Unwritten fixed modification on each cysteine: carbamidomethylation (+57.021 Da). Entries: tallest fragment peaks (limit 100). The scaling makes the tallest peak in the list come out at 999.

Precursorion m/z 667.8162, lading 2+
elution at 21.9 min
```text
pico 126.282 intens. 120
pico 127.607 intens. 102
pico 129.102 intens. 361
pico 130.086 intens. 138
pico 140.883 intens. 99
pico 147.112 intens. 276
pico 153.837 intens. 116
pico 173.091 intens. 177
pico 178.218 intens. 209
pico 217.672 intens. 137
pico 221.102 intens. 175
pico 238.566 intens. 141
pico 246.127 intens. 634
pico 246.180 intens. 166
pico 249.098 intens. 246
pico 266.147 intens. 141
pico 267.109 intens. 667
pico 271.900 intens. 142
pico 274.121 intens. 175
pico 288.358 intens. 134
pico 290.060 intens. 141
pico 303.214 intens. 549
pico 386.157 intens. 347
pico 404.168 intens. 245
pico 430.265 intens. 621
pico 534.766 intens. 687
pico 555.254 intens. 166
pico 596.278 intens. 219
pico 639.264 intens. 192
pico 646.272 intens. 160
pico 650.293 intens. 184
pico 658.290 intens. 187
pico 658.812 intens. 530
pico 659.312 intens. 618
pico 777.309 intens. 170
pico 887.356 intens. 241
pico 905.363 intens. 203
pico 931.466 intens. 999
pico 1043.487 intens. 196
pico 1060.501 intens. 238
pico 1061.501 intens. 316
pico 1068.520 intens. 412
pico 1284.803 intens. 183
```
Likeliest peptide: EHHGNAMQPSVK
Confidence in the match: 0.99
Chemical formula: C55H87N19O18S
Mass error: -1.4 ppm
Cleavages seen: 7 of 11
From protein: Phytanoyl-CoA hydroxylase-interacting protein-like (PHYHIPL, Q96FC7)
Location: 200-211
Taxon: Homo sapiens
Neutral mass: 1333.618 Da
Fragment annotation:
931.466 y9
534.766 y10(2+)
267.109 b2
430.265 y4
659.312 p-NH3(2+)
658.812 p-H2O(2+)
1068.520 y10
129.102 y1-H2O
386.157 b3-H2O
147.112 y1
249.098 b2-H2O
404.168 b3
887.356 b8-H2O
905.363 b8
777.309 b7
246.180 y2
646.272 b6
130.086 y1-NH3

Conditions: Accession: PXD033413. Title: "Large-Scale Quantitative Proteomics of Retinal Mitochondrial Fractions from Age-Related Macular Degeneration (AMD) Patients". Source organism: Homo sapiens. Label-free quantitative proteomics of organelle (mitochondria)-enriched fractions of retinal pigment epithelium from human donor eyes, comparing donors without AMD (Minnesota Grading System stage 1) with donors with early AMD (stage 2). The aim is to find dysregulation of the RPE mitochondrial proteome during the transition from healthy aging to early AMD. Conditions of this sample: material: retinal pigment epithelium, organelle-enriched fraction; clinical group: no AMD (Minnesota Grading System stage 1). Cleaved with trypsin. The mass spectrometer was Orbitrap Fusion Lumos.